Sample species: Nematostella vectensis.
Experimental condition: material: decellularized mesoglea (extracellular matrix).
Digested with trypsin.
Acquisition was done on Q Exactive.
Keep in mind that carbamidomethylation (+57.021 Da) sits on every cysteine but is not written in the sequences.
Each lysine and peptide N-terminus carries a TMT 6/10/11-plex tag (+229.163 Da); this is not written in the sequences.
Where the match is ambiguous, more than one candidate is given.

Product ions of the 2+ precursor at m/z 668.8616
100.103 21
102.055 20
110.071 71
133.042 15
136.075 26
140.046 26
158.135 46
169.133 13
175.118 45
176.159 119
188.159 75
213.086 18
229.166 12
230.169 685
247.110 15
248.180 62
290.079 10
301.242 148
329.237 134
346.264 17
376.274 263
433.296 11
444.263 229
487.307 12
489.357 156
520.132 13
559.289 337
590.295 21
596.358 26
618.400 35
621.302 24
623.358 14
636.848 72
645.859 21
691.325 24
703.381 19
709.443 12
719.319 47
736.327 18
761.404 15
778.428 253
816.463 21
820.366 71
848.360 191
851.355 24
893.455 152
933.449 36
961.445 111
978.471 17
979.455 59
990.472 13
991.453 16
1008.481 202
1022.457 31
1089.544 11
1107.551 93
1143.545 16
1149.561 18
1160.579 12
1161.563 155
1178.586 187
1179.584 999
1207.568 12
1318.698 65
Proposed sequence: VDDCELK
Confidence: almost certain, 99%
Chemical formula: C51[13C]8H99N11[15N]2O19S; Share of listed intensity explained: 56%; Measured neutral mass: 1335.709 Da; Order taken from the database: none
Marked peaks:
102.055  imm E
133.042  imm C(cam)
230.169  whole tag
290.079  int. CE
301.242  a1
329.237  b1
376.274  y1
444.263  b2
489.357  y2
520.132  int. DDCE
559.289  b3
618.400  y3
691.325  a4
719.319  b4
761.404  y4-NH3
778.428  y4
820.366  a5
848.360  b5
893.455  y5
933.449  a6
961.445  b6
990.472  y6-H2O
991.453  y6-NH3
1008.481  y6